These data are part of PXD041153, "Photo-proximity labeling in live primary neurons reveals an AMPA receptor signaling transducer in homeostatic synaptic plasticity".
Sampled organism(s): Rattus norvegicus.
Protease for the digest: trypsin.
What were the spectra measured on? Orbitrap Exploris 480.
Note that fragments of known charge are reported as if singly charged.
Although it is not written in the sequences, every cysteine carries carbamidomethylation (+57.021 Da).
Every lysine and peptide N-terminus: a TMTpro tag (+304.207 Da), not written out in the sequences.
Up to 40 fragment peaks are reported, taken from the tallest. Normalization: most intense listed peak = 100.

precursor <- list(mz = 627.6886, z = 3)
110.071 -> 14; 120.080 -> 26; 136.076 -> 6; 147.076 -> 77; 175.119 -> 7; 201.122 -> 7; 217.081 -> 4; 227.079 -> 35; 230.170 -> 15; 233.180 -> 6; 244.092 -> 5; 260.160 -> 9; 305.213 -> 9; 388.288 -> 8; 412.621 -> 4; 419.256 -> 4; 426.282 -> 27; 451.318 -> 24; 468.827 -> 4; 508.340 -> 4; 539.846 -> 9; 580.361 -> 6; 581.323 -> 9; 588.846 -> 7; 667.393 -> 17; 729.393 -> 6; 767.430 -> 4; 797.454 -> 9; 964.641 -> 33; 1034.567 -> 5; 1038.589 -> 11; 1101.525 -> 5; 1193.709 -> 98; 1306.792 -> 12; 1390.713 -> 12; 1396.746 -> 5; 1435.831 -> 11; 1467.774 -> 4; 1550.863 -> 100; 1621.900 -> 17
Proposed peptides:
1) NKLNDLEDALQ (confidence 99%)
Modifications: only the fixed ones
Chemical formula: C69[13C]14H139N17[15N]4O27
Precursor error: -3.2 ppm
Backbone bonds with an ion: 10 of 10
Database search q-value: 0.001
Taxon: Homo sapiens
Measured neutral mass: 1880.044 Da
Fragment assignments: 147.076 is y1+; 260.160 is y2+; 305.213 is intact tag; 419.256 is b1+; 426.282 is b2++; 539.846 is b4++; 588.846 is b5-NH3++; 964.641 is b3+; 1193.709 is b5+; 1306.792 is b6+; 1435.831 is b7+; 1550.863 is b8+; 1621.900 is b9+